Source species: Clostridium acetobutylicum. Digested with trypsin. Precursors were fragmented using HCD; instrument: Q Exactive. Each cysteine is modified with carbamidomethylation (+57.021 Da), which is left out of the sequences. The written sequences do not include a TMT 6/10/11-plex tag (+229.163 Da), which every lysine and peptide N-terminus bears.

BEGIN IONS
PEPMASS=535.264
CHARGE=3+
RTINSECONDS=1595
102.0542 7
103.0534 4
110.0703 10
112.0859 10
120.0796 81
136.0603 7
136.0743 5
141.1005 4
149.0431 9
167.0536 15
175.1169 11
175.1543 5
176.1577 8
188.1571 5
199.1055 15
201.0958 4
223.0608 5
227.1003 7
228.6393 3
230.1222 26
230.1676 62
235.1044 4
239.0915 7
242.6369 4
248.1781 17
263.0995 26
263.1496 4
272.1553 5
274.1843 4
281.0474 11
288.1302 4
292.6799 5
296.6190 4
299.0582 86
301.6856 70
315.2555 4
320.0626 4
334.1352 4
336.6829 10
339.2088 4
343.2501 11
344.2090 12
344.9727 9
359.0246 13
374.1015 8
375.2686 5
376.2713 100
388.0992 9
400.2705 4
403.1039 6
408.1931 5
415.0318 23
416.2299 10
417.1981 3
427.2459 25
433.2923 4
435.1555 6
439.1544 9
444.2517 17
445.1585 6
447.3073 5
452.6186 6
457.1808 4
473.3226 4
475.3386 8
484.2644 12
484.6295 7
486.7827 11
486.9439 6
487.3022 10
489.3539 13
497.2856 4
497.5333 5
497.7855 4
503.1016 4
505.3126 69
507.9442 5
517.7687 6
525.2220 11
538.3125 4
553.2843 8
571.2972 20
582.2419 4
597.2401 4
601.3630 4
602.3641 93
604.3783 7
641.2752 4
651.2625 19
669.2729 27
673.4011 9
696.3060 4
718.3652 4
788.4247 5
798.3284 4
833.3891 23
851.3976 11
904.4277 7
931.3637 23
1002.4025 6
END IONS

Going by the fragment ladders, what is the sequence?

The precursor is at m/z 535.264, its charge is 3+, and its neutral mass is 1602.770 Da.

With water plus a proton (19.018) as the starting point, the y ladder from the C-terminus reads:
y1 376.2713: +357.2535 = K(+229.16)
y2 505.3126: +129.0413 = E
y3 602.3641: +97.0515 = P
y4 673.4011: +71.0370 = A
y5 788.4247: +115.0236 = D
Delta (MH+ - last y): 815.35 = a stretch that the mass alone does not identify

The b ions, taken from the N-terminus, build up from a proton (1.007):
b1 344.2090: +343.2017 = N with the terminal +229.16
b2 525.2220: +181.0130 = T(+79.97)
b3 582.2419: +57.0199 = G
b4 669.2729: +87.0310 = S
b6 931.3637: +262.0908 = a gap that fits D + F, or M + M (order open)
b7 1002.4025: +71.0388 = A
Spacing between the final b ion and MH+ minus water: 583.36 = a stretch that the mass alone does not identify

The complement of y 788.4247 lies 147.09 from b 669.2729: F

Spectrum assigned to NT(ph)GSFDAPEK (calc. 1602.770 Da).

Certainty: high
Matched peaks: 376.2713 is y1, 602.3641 is y3, 120.0796 is imm(F), 301.6856 is y3++, 505.3126 is y2, 230.1676 is intact tag, 669.2729 is b4, 263.0995 is internal FD, 427.2459 is b2-H3PO4, 931.3637 is b6, 833.3891 is b6-H3PO4, 571.2972 is b4-H3PO4, 651.2625 is b4-H2O, 199.1055 is internal PE-CO, 344.2090 is b1, 484.2644 is b3-H3PO4, 525.2220 is b2, 487.3022 is y2-H2O, 673.4011 is y4, 904.4277 is b7-H3PO4, 102.0542 is imm(E), 227.1003 is internal PE, 1002.4025 is b7, 292.6799 is y3-H2O++, 788.4247 is y5, 235.1044 is internal SF, 718.3652 is b5-H3PO4, 641.2752 is a4, 798.3284 is b5-H2O, 582.2419 is b3, 334.1352 is internal FDA